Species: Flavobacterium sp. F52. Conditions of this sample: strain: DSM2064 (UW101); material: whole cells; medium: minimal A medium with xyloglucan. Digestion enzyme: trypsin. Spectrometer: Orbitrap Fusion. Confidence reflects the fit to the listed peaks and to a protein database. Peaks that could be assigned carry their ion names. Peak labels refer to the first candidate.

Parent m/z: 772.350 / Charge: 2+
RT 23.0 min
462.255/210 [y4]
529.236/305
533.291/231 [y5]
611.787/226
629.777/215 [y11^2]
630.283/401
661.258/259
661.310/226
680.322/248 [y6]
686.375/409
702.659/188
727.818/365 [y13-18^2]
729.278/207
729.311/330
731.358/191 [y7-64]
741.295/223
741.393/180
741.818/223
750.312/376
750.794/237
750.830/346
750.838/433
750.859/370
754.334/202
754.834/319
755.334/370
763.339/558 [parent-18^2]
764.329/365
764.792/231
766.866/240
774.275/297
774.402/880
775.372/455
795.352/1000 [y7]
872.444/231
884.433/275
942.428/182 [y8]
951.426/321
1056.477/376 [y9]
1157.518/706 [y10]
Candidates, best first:
#1 ADVTTNFDM(+15.99)ASVEK, 0.99
PTMs: oxidation on M9 | Matched intensity: 32% | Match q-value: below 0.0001 | Observed mass: 1542.685 Da